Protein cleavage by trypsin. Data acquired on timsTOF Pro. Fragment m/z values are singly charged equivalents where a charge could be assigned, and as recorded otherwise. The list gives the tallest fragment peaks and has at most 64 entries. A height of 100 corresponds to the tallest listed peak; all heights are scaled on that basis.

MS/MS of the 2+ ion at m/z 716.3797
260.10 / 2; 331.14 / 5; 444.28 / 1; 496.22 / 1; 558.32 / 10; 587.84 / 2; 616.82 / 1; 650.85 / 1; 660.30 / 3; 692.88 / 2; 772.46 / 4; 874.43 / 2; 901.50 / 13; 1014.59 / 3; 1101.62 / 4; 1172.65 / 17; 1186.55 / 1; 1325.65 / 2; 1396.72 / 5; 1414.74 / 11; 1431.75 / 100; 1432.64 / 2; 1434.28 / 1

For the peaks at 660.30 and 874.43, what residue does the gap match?
Subtraction gives 214.13, which matches the residue mass of lysine (K) with hydroxyisobutyrylation (214.13).

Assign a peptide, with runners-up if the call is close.
* MQASIEK[hydroxyisobutyryl]GGSLPK - strong

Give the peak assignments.
  444.28 y(4)
  558.32 y(6)
  772.46 y(7)
  901.50 y(8)
  1014.59 y(9)
  1101.62 y(10)
  1172.65 y(11)
  650.85 y(12)++
  260.10 b(2)
  331.14 b(3)
  660.30 b(6)
  874.43 b(7)
  1431.75 p

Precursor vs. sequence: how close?
The theoretical value, m/z 716.3792, yields a relative error of +0.7 ppm.